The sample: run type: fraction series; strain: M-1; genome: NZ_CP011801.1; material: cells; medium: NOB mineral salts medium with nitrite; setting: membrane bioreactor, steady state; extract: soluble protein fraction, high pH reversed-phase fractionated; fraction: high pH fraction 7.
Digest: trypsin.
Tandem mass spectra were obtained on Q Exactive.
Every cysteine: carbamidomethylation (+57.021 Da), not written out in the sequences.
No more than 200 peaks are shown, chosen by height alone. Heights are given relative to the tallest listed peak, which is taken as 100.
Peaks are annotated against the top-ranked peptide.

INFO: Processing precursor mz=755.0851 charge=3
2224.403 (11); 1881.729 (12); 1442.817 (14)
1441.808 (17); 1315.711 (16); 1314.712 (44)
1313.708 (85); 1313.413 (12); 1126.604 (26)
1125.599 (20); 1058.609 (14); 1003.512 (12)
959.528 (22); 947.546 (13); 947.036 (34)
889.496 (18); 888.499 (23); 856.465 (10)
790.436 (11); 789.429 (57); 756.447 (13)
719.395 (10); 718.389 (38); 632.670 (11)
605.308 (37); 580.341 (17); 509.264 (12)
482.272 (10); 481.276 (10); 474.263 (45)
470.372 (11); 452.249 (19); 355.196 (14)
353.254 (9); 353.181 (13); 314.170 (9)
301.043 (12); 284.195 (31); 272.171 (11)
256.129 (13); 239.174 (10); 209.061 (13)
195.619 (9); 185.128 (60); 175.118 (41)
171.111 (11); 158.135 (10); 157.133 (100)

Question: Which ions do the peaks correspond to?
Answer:
175.12,y1 +R
474.26,y4 +GIE
605.31,y5 +M
718.39,y6 +L
789.43,y7 +A
888.50,y8 +V
959.53,y9 +A
1058.61,y10 +V
1313.71,y13 +PSA
1441.81,y14 +K
947.04,y19^2
185.13,b2 +AI
314.17,b3 +E
353.18,b4-H2O
157.13,a2
171.11,int AV
256.13,int PSA
284.20,int VAL
355.20,int PSAV
452.25,int PPSAV
580.34,int PPSAVK
158.14,a2 M+1
719.40,y6 M+1
790.44,y7 M+1
889.50,y8 M+1
947.55,y19^2 M+1
1314.71,y13 M+1
1315.71,y13 M+2
1442.82,y14 M+1

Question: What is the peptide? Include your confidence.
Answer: AIEGPPSAVKPSAVAVALMGIER (prob. 99%)